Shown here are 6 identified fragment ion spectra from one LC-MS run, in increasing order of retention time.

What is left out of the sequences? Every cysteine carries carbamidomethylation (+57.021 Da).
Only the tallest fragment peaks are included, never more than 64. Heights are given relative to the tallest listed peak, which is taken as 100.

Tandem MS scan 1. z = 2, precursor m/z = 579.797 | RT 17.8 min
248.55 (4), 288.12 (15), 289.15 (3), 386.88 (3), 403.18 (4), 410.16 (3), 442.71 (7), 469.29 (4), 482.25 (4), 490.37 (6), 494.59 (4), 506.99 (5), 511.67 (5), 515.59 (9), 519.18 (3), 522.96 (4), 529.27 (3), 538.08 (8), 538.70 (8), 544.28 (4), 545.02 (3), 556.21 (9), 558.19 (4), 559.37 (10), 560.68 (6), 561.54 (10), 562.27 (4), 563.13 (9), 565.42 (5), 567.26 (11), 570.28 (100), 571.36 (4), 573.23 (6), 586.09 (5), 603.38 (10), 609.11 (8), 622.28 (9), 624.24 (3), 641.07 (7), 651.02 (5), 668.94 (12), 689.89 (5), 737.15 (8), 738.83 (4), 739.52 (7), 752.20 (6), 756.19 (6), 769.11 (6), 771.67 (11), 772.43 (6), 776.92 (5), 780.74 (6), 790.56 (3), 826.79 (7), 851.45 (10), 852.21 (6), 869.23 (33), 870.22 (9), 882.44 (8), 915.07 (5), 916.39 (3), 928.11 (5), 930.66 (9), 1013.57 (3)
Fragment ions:
403.18 → y4
603.38 → y6
515.59 → y10(2+)
556.21 → b6
668.94 → b7
586.09 → y6-NH3
538.08 → b6-H2O
Interpretation: AGEQGLLSNGGR
How sure: very strong, 99%
Competing matches: none
PTMs: none
Monoisotopic mass: 1157.5789 Da
Bond coverage: 4 of 11
Species: Trichococcus patagoniensis
Precursor neutral mass: 1157.579 Da

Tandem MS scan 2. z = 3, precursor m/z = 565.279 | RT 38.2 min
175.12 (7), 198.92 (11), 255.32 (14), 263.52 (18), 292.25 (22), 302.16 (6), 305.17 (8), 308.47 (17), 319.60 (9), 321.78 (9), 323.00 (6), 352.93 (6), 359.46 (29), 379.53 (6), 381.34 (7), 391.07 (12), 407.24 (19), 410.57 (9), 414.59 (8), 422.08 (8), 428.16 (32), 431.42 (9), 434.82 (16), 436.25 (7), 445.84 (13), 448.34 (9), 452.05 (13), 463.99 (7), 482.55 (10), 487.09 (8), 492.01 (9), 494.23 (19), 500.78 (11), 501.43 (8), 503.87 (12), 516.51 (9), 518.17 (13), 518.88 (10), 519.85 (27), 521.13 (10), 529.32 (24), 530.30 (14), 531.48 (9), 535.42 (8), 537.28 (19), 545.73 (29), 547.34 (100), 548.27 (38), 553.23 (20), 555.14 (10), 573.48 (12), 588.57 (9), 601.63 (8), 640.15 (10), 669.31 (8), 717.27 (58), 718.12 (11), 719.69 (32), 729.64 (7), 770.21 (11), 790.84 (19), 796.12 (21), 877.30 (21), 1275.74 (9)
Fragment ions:
175.12 → y1
492.01 → y3
553.23 → y8(2+)
717.27 → y11(2+)
790.84 → y12(2+)
537.28 → b9(2+)
601.63 → b10(2+)
Interpretation: LFSIEKEEPEWMR
How sure: strong, 90%
Competing matches: none
PTMs: none
Monoisotopic mass: 1692.8181 Da
Bond coverage: 6 of 12
Species: Trichococcus patagoniensis
Precursor neutral mass: 1692.815 Da

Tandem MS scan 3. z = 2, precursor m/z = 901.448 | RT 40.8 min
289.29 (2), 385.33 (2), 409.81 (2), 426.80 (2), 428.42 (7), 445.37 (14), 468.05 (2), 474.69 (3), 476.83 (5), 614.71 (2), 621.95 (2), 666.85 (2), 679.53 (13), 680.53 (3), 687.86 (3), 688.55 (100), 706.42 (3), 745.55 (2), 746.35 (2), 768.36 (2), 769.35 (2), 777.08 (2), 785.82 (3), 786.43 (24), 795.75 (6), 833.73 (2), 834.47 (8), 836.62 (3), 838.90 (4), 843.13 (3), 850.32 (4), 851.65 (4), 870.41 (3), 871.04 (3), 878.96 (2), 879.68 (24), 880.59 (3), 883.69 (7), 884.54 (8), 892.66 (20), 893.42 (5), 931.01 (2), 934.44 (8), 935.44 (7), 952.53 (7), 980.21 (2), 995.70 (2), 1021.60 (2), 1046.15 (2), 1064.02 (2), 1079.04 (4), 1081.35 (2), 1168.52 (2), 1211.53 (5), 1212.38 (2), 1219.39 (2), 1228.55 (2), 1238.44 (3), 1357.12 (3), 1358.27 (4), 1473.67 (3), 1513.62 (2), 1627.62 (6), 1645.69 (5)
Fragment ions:
289.29 → y2
445.37 → y3
851.65 → y7
952.53 → y8
476.83 → y8(2+)
1228.55 → y10
688.55 → y11(2+)
850.32 → b7
1513.62 → b13
428.42 → y3-NH3
706.42 → y5-NH3
834.47 → y7-NH3
1211.53 → y10-NH3
679.53 → y11-H2O(2+)
1473.67 → y12-NH3
786.43 → y13-H2O(2+)
892.66 → prec-H2O(2+)
1212.38 → y10-NH3 isotope
Interpretation: VLVDFFETGAYDRNR
How sure: very strong, 99%
Competing matches: none
PTMs: none
Monoisotopic mass: 1800.8795 Da
Bond coverage: 6 of 14
Species: Trichococcus patagoniensis
Precursor neutral mass: 1800.881 Da

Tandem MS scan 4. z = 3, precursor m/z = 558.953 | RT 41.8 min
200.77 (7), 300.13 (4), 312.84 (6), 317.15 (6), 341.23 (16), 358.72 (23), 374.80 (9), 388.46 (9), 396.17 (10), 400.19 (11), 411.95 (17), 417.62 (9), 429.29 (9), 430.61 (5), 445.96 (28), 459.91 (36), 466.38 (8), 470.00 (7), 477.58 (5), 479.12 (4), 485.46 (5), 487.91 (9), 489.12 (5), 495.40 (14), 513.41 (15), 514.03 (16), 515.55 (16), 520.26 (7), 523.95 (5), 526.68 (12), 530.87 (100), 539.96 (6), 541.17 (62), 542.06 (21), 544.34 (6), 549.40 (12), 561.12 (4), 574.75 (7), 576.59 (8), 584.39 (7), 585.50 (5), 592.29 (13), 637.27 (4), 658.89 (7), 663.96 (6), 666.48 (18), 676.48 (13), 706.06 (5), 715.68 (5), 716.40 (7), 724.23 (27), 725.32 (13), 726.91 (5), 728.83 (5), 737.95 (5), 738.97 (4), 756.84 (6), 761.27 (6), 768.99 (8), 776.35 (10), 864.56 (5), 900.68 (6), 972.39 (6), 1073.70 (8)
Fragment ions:
411.95 → y10(3+)
666.48 → y11(2+)
724.23 → y12(2+)
459.91 → y7(2+) or b8(2+)
Interpretation: IDDVIEAYHMVEIK
How sure: strong, 90%
Competing matches: none
PTMs: none
Monoisotopic mass: 1673.8335 Da
Bond coverage: 3 of 13
Species: Trichococcus patagoniensis
Precursor neutral mass: 1673.837 Da

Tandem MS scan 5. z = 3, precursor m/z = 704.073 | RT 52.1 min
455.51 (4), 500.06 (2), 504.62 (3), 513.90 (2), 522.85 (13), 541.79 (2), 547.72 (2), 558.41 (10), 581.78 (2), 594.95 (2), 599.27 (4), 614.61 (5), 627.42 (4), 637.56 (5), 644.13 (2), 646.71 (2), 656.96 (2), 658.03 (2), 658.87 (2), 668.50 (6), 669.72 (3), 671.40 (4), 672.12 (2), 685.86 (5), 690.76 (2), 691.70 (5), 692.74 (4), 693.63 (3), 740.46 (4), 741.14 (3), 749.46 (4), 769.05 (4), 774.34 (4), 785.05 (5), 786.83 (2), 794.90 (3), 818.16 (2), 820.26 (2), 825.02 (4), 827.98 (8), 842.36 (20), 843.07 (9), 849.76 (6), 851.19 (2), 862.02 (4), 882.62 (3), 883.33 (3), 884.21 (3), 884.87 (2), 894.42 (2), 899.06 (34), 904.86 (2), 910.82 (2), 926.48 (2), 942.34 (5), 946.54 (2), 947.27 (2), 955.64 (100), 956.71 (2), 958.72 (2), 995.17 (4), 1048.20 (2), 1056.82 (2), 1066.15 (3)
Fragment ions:
522.85 → y10(2+)
558.41 → y11(2+)
842.36 → y17(2+)
899.06 → y18(2+)
955.64 → y19(2+)
769.05 → b8
995.17 → b10
Interpretation: SIIIDAVGLLAGGRGSNDLIR
How sure: very strong, 99%
Competing matches: none
PTMs: none
Monoisotopic mass: 2109.1906 Da
Bond coverage: 6 of 20
Species: Trichococcus patagoniensis
Precursor neutral mass: 2109.197 Da

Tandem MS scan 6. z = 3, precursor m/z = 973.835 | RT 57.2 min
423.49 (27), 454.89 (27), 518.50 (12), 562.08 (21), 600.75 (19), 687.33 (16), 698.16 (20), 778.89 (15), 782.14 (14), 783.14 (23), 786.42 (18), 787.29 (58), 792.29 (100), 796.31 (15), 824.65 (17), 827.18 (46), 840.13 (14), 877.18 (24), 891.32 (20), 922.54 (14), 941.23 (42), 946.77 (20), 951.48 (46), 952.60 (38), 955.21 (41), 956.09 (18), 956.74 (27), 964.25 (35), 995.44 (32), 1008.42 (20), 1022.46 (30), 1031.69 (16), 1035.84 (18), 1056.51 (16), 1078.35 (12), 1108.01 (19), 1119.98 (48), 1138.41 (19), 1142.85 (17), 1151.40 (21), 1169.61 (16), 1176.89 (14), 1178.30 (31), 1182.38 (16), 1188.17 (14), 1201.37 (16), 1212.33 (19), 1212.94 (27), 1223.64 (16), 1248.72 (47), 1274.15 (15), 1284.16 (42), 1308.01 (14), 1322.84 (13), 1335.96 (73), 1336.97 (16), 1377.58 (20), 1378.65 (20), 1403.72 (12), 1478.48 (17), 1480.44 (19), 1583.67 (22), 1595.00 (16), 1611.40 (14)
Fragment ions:
1583.67 → y15
792.29 → y15(2+)
941.23 → y18(2+)
1119.98 → y21(2+)
1248.72 → y24(2+)
1284.16 → y25(2+)
1138.41 → b12
796.31 → b17(2+)
955.21 → b20(2+)
1022.46 → b11-NH3
787.29 → b17-H2O(2+)
Interpretation: [-17.0265]-QGAIAAGEPM[+15.9949]NVVVPTGNFGNILAAYFAK
How sure: strong, 90%
Competing matches: none
PTMs: cyclisation to pyroglutamate on the N-terminus and oxidation on M10
Monoisotopic mass: 2918.4637 Da
Bond coverage: 8 of 28
Species: Trichococcus patagoniensis
Precursor neutral mass: 2918.483 Da

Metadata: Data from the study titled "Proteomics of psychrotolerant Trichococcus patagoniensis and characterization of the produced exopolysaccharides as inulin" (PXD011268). The biological source of the sample is Trichococcus patagoniensis. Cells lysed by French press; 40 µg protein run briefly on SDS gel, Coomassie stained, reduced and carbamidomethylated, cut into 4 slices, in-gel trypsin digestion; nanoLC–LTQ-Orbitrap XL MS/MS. Experimental condition: strain: DSM 18806T; material: cells; treatment: growth at 30 °C; extract: French press lysate, in-gel tryptic digest; fraction: gel slice b. The peptides result from digestion with trypsin. Ions fragmented via CID. Fragment masses are of low resolution, good to about 0.5 m/z.